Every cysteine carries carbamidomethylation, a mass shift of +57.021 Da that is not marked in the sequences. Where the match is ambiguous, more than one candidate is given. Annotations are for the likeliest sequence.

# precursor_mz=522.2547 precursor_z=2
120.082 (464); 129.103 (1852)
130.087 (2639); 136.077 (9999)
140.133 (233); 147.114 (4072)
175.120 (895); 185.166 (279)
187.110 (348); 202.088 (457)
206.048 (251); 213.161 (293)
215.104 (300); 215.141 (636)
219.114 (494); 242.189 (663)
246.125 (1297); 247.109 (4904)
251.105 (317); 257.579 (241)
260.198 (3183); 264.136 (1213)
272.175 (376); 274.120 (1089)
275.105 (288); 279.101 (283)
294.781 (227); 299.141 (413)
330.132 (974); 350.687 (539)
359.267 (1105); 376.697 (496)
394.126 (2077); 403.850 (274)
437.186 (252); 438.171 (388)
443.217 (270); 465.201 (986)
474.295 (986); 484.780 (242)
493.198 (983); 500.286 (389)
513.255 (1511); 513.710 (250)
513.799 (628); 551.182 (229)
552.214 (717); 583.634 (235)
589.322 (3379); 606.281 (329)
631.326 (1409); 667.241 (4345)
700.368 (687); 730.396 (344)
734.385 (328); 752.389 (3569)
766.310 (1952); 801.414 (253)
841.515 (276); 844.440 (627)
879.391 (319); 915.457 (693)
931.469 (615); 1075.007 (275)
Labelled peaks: 147.114 y1 | 260.198 y2 | 359.267 y3 | 474.295 y4 | 589.322 y5 | 752.389 y6 | 376.697 y6++ | 915.457 y7 | 129.103 y1-H2O | 130.087 y1-NH3 | 242.189 y2-H2O | 274.120 b2-H2O | 275.105 b2-NH3 | 437.186 b3-H2O | 438.171 b3-NH3 | 552.214 b4-H2O | 667.241 b5-H2O | 766.310 b6-H2O | 879.391 b7-H2O | 264.136 a2 | 513.255 precursor-H2O++ | 185.166 internal-VL-CO | 187.110 internal-DV-CO | 213.161 internal-VL | 215.104 internal-DV | 251.105 internal-YD-CO | 279.101 internal-YD | 330.132 internal-DDV | 394.126 internal-YDD | 443.217 internal-DDVL | 493.198 internal-YDDV | 136.077 Imm-Y
Ranked matches:
- QYYDDVLK 99%
Modified residues: none; Molecular formula: C48H70N10O16; Calculated mass: 1042.4971 Da; Precursor mass error: -2.2 ppm; Bonds covered: 7 of 7; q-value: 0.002

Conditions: Peptides were produced with trypsin as the protease. Precursors were fragmented using HCD; instrument: Orbitrap Exploris 480.